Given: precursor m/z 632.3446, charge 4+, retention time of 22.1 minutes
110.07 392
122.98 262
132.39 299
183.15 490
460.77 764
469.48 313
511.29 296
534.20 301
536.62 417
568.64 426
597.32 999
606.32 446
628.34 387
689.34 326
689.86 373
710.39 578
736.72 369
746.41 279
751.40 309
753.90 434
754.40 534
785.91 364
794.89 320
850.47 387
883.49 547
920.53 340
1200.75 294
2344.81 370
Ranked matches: {"VRVEYVHHIEDKTPLIGQHQK": "highly likely"}
Mods: none; Molecular formula: C113H180N34O32; Theoretical neutral mass: 2525.3503 Da; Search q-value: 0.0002; Source protein: GntR family transcriptional regulator (CPZ25_010585, A0A4P9C8E7); Residues: 173-193; Measured neutral mass: 2525.349 Da; Residues whose order the peaks leave open: V1-V6, H8-D11, G17-H19, Q20-K21
Assignments:
110.07 392 H immonium
122.98 262 ?
132.39 299 ?
183.15 490 ?
460.77 764 y8++
469.48 313 ?
511.29 296 y9++
534.20 301 ?
536.62 417 ?
568.64 426 b14+++
597.32 999 y5
606.32 446 b15+++
628.34 387 ?
689.34 326 b11++
689.86 373 ?
710.39 578 y6
736.72 369 ?
746.41 279 b6
751.40 309 b19+++
753.90 434 ?
754.40 534 ?
785.91 364 ?
794.89 320 ?
850.47 387 ?
883.49 547 b7
920.53 340 y8
1200.75 294 ?
2344.81 370 ?

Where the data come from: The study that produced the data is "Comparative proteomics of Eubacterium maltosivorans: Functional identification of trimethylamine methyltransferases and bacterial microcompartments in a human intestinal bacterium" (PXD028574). The biological material was derived from Eubacterium maltosivorans. Cell pellets were sonicated, reduced (DTT), denatured (urea), alkylated (acrylamide), cleaned up by PAC on speedbeads, trypsin-digested overnight; peptides analysed by nanoLC-MS/MS on an Orbitrap Exploris 480. Enzyme used for proteolysis: trypsin. How were the spectra acquired? On Orbitrap Exploris 480, using HCD.